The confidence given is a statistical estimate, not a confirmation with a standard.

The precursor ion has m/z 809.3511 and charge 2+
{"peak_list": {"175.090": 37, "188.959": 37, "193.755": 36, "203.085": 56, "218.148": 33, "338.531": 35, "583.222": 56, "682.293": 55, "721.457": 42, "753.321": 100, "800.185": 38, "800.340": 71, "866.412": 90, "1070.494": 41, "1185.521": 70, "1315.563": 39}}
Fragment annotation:
| m/z | ion |
|---|---|
| 175.090 | a2 |
| 203.085 | b2 |
| 218.148 | y2 |
| 583.222 | y5 |
| 682.293 | y6 |
| 753.321 | y7 |
| 800.340 | precursor-H2O^2 |
| 866.412 | y8 |
| 1070.494 | y10 |
| 1185.521 | y11 |
Candidate: AMTEDGFLAVC[Methylthio]SEAK, probability 99%
Modifications: methylthio (MMTS) blocking on C11
Theoretical neutral mass: 1616.6885 Da
Matched intensity: 73%
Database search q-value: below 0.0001
Source protein: Asparagine synthetase [glutamine-hydrolyzing] (ASNS, P08243)
Protein positions: 148-162
Taxon: Homo sapiens
Precursor neutral mass: 1616.688 Da

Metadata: The sample was prepared from Homo sapiens. Cleavage enzyme: trypsin. These spectra were measured on Q Exactive HF-X.